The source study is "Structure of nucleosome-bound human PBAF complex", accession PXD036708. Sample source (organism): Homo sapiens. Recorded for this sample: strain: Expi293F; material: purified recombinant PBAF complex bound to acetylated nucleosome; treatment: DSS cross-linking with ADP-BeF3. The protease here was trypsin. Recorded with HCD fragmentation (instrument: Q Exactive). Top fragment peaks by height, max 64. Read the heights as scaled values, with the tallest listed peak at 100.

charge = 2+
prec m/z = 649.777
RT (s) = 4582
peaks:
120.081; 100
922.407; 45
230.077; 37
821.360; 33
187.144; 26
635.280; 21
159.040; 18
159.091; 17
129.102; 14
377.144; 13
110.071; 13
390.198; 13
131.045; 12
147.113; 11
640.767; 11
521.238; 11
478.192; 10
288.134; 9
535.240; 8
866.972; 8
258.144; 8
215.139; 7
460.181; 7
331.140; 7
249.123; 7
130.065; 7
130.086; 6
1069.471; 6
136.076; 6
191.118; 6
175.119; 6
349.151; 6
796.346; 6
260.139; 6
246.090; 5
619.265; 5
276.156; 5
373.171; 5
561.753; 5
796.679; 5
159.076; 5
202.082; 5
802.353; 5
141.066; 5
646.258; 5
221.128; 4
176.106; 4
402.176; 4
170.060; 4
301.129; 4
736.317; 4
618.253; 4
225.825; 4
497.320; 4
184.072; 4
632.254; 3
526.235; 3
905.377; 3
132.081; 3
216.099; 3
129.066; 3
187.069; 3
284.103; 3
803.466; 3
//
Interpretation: [Carbamyl]-DAFTWNMNEK
Confidence in the match: 90%
PTMs: carbamylation on the N-terminus
Cleavages seen: 9 of 9
From protein: SWI/SNF-related matrix-associated actin-dependent regulator of chromatin subfamily B member 1 (SMARCB1, Q12824)
Organism: Homo sapiens
Measured neutral mass: 1297.539 Da
Stretches of unproven order: none
Peak assignments: imm(F) 120.081, y1-18 129.102, y1-17 130.086, a1 131.045, y1 147.113, b1 159.040, imm(W) 159.091, a2 202.082, internal-FT-28 221.128, b2 230.077, internal-NM 246.090, internal-FT 249.123, y2-18 258.144, internal-TW-28 260.139, y2 276.156, internal-TW 288.134, internal-WN 301.129, a3 349.151, y3-17 373.171, b3 377.144, y3 390.198, y6-18(2+) 402.176, b4-18 460.181, b4 478.192, y4 521.238, y8-18(2+) 526.235, y8(2+) 535.240, y9-18(2+) 561.753, y5-17 618.253, y5 635.280, p-18(2+) 640.767, b5-18 646.258, y6 821.360, y7-17 905.377, y7 922.407, y8 1069.471